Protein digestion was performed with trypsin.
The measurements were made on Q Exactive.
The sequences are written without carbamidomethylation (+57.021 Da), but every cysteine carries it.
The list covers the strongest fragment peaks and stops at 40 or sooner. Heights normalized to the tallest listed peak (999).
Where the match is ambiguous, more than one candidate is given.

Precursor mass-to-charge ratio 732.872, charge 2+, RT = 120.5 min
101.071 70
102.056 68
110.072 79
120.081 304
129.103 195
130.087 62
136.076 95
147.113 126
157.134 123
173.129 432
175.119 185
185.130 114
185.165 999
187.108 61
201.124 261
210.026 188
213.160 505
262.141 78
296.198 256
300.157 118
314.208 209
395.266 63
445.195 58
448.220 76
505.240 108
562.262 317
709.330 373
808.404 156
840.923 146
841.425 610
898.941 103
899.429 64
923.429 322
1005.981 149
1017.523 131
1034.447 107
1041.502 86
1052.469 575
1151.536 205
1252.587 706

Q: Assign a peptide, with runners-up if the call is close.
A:
1. LVTVEDVFGGWDK, 99%

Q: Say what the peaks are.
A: 185.17 [a(2)]; 1252.59 [y(11)]; 1052.47 [y(9)]; 213.16 [b(2)]; 173.13 [internal-VT-CO]; 709.33 [y(6)]; 923.43 [y(8)]; 562.26 [y(5)]; 120.08 [F immonium]; 201.12 [internal-VT]; 296.20 [b(3)-H2O]; 314.21 [b(3)]; 1151.54 [y(10)]; 129.10 [y(1)-H2O]; 808.40 [y(7)]; 1017.52 [b(10)]; 147.11 [y(1)]; 505.24 [y(4)]; 262.14 [y(2)]; 448.22 [y(3)]; 102.06 [E immonium]; 395.27 [b(4)-H2O]; 130.09 [y(1)-NH3]; 445.20 [internal-TVED]

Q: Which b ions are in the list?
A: b2, b3 and b10.

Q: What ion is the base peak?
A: You are looking at a(2) at m/z 185.165, which corresponds to the first 2 residues (LV), charge 1+, minus CO.